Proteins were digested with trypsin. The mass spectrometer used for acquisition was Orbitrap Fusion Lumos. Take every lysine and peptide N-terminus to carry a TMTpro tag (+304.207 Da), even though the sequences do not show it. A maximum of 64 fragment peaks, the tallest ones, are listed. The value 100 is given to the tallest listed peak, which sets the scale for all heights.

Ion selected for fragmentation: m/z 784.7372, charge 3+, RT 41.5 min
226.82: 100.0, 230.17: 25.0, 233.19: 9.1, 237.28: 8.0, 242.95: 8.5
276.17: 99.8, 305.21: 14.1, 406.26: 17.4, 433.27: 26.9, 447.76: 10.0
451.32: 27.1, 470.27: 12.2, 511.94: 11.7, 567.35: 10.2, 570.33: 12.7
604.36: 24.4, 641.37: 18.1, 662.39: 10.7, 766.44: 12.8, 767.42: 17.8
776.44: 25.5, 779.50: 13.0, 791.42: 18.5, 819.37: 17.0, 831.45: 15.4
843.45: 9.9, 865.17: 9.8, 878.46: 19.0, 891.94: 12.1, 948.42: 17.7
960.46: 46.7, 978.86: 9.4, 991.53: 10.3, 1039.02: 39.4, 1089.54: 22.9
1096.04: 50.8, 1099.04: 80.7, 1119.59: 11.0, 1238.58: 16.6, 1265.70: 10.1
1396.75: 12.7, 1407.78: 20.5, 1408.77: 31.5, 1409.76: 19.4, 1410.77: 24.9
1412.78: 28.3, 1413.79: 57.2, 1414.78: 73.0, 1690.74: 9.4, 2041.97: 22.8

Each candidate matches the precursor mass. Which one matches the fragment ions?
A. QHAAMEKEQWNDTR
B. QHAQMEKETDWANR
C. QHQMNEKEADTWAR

A
Matched b and y ions: 13 for A, 6 for B and 6 for C.

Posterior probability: 0.99
Ion assignments: 276.17 [y2]; 819.37 [y6]; 948.42 [y7]; 891.94 [y12^2+]; 960.46 [y13^2+]; 433.27 [b1]; 570.33 [b2]; 641.37 [b3]; 843.45 [b5]; 767.42 [b8^2+]; 831.45 [b9^2+]; 1039.02 [b12^2+]; 1089.54 [b13^2+]; 305.21 [intact tag]
Likely interfering peptide: TQQESLQK [z=2] - 451.32 [y1]; 779.50 [y4]; 791.42 [b4]; 878.46 [b5]; 991.53 [b6]; 1119.59 [b7]